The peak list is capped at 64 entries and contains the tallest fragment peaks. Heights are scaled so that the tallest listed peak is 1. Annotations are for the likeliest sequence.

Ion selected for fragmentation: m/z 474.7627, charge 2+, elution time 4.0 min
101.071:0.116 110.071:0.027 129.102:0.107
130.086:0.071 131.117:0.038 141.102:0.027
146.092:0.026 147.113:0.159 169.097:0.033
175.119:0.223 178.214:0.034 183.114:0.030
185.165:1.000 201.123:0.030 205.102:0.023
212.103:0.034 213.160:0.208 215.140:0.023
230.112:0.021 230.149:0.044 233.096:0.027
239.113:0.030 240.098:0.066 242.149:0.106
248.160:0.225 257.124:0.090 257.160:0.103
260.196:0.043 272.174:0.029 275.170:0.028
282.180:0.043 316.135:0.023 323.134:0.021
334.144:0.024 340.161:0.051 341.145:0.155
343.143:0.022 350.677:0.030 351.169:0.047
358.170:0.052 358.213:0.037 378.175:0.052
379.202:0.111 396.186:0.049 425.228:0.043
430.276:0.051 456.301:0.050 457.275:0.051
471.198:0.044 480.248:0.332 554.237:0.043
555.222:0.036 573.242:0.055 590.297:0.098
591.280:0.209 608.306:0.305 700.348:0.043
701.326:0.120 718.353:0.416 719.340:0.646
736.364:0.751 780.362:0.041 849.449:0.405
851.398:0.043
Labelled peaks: 147.113 = y1 | 248.160 = y2 | 379.202 = y3 | 480.248 = y4 | 608.306 = y5 | 736.364 = y6 | 849.449 = y7 | 425.228 = y7^2 | 213.160 = b2 | 129.102 = y1-H2O | 130.086 = y1-NH3 | 230.149 = y2-H2O | 590.297 = y5-H2O | 591.280 = y5-NH3 | 718.353 = y6-H2O | 719.340 = y6-NH3 | 185.165 = a2 | 205.102 = TM-CO internal | 212.103 = QT-H2O internal | 230.112 = QT internal | 233.096 = TM internal | 242.149 = LQ internal | 257.124 = QQ internal | 316.135 = TMT-H2O internal | 334.144 = TMT internal | 340.161 = QQT-H2O internal | 358.170 = QQT internal | 101.071 = immonium Q
Interpretation: VLQQTMTK
Confidence in the match: 99%
Competing matches: -
Modifications: none
Theoretical neutral mass: 947.5110 Da
Matched intensity: 76%
Cleavages seen: 7 of 7
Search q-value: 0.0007

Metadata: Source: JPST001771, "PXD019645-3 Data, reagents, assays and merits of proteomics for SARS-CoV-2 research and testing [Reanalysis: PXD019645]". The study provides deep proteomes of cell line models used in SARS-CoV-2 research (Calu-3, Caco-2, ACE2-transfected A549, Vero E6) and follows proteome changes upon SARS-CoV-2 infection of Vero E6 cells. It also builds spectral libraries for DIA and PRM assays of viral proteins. Conditions of this sample: material: cells. enzyme=trypsin. The mass spectrometer was Orbitrap Fusion Lumos.